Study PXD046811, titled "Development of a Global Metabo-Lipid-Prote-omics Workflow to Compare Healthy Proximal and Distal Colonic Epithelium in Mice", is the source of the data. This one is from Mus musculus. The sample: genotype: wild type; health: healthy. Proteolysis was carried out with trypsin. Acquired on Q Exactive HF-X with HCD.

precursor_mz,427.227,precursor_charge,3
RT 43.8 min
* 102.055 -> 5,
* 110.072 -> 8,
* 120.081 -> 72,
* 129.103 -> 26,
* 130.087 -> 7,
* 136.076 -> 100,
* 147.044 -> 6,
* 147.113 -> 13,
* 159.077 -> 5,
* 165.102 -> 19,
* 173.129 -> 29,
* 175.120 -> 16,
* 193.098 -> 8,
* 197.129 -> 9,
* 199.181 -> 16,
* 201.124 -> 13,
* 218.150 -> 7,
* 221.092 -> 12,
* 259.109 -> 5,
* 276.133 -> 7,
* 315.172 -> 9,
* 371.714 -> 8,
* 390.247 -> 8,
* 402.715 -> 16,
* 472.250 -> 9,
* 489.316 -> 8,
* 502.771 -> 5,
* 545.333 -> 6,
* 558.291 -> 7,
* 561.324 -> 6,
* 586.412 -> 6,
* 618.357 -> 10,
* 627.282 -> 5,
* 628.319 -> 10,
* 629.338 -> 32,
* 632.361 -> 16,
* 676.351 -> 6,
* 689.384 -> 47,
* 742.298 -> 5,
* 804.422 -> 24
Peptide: FQSLN[Deamidated]AEVSKR (99%)
Bond coverage: 7 of 10 | Protein match: Leukocyte elastase inhibitor A (Serpinb1a, Q9D154) | Protein positions: 70-80 | Measured neutral mass: 1278.659 Da | Order not shown by the fragments: F1-Q2, S3-L4, S9-K10
Peak identities: 175.120 y(1), 390.247 y(3), 489.316 y(4), 618.357 y(5), 689.384 y(6), 804.422 y(7), 402.715 y(7)++, 502.771 y(9)++, 276.133 b(2), 558.291 y(10)-NH3++, 259.109 b(2)-NH3, 102.055 immonium E, 120.081 immonium F